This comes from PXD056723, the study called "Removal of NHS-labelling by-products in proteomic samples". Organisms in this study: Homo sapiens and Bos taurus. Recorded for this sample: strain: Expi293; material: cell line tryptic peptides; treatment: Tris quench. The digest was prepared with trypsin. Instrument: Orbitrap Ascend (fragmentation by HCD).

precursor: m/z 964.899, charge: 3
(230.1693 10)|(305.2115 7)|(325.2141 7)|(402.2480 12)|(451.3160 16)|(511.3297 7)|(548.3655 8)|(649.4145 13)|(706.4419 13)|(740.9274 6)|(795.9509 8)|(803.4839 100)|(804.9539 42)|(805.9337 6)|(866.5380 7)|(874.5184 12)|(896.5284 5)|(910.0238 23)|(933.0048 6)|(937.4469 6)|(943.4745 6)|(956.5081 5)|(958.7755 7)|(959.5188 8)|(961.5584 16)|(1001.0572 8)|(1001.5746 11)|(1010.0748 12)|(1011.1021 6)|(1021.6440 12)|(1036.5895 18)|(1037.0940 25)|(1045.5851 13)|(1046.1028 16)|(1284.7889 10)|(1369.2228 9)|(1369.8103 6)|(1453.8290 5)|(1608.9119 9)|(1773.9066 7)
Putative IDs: {"[+304.2071]-GQVK[+304.2071]PSTSSQPILSAPGPTK[+304.2071]": "high"}
Mods: a TMTpro tag on the N-terminus, a TMTpro tag on K4 and a TMTpro tag on K20
Matched intensity: 76%
Interpreted peaks: y1 (451.3160), y3 (649.4145), y3²⁺ (325.2141), y4 (706.4419), y5 (803.4839), y5²⁺ (402.2480), y6 (874.5184), y7 (961.5584), y10 (1284.7889), b4 (1021.6440), b4²⁺ (511.3297), b9²⁺ (740.9274), b10 (1608.9119), b10²⁺ (804.9539), b12²⁺ (910.0238), b14²⁺ (1010.0748), b15²⁺ (1045.5851), b10-H2O²⁺ (795.9509), b14-H2O²⁺ (1001.0572), b14-NH3²⁺ (1001.5746), b15-H2O²⁺ (1036.5895), b15-NH3²⁺ (1037.0940), intact tag (305.2115)